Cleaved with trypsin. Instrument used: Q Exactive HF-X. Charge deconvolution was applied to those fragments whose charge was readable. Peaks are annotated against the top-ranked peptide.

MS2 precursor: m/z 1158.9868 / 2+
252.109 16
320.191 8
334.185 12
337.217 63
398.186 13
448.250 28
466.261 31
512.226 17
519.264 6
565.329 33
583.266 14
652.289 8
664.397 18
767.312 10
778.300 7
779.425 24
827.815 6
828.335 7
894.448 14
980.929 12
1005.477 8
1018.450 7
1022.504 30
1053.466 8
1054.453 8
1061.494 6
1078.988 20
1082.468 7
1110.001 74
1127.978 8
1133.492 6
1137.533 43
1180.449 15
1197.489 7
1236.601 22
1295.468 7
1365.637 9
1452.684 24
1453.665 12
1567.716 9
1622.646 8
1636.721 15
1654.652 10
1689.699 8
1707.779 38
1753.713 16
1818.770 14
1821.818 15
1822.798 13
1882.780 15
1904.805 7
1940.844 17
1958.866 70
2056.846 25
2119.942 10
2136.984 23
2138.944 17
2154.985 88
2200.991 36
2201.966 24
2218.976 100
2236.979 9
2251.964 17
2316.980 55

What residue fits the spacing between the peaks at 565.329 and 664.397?
A residue mass of 99.068, that of valine (V), matches the observed gap of 99.068.

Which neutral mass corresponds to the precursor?
2315.959 Da, the result of (m/z minus 1.00728) times 2.

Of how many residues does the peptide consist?
19 residues in total.

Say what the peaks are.
y2 +WK(+4.03)	337.217
y3 +E	466.261
y4 +V	565.329
y5 +V	664.397
y6 +D	779.425
y7 +D	894.448
y8 +Q	1022.504
y9 +D	1137.533
y10 +V	1236.601
y11 +E	1365.637
y12 +S	1452.684
y13 +D	1567.716
y17	2056.846
b3 +LM(+15.99)H	398.186
b4 +N	512.226
b5 +A	583.266
b10	1180.449
b11 +D	1295.468
y2-NH3	320.191
y3-H2O	448.250
y8-NH3	1005.477
y14-H3PO4	1636.721
y15-H3PO4	1707.779
y16-H3PO4	1821.818
y17-H3PO4	1958.866
y18-H3PO4²⁺	1053.466
b3-CH4SO	334.185
b5-CH4SO	519.264
b6-H3PO4	652.289
b7-H3PO4	767.312
b10-H3PO4	1082.468
b11-H3PO4	1197.489
b14-H3PO4²⁺	778.300
b15-H3PO4	1654.652
b16-H3PO4	1753.713
b17-H3PO4	1882.780
prec-H3PO4²⁺	1110.001
prec	2316.980
HN internal	252.109

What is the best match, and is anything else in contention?
LM(+15.99)HNAS(+79.97)DSEVDQDDVVEWK(+4.03)
Confidence: confident

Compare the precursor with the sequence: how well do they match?
Error in ppm: +1.5 (calculated m/z 1158.9850).